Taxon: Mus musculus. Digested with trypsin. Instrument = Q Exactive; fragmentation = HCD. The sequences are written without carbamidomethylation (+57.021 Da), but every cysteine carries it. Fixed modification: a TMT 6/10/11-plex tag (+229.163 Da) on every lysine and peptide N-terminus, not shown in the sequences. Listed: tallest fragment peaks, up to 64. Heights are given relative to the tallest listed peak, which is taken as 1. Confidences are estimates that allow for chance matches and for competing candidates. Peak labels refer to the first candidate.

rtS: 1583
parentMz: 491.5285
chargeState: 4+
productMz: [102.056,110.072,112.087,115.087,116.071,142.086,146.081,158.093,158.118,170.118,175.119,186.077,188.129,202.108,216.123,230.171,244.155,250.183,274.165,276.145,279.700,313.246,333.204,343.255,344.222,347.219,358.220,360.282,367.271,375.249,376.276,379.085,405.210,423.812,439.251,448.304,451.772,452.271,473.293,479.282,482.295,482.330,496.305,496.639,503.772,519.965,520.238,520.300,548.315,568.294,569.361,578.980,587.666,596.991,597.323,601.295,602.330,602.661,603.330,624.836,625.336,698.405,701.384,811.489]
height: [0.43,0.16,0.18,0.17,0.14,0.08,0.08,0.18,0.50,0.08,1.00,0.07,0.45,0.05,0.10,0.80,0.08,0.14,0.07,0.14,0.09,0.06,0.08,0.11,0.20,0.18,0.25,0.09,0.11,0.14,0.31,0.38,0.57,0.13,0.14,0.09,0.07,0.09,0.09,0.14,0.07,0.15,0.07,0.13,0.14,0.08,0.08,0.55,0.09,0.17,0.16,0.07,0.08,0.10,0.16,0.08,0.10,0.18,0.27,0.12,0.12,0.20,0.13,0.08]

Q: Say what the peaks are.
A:
- y1 +R, 175.119
- y3 +TE, 405.210
- y4 +D, 520.238
- y5^2+ +K, 439.251
- y6^2+ +E, 503.772
- y7^2+ +E, 568.294
- y8^2+ +L, 624.836
- b1 +L, 343.255
- b2^2+ +R, 250.183
- b4^2+ +SE, 358.220
- b6^2+ +LE, 479.282
- b9^3+ +EKD, 520.300
- b11^3+ +TE, 596.991
- y1-NH3, 158.093
- b2-NH3, 482.330
- b3-NH3, 569.361
- b4-NH3, 698.405
- b5-NH3, 811.489
- Imm-E, 102.056
- Imm-R-NH3, 112.087
- tag ion, 230.171
- b11^3+ iso1, 597.323
- y8^2+ iso1, 625.336

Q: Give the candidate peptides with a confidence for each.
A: LRSELEEKDTER
Confidence in the match: confident
Lower-ranked matches: none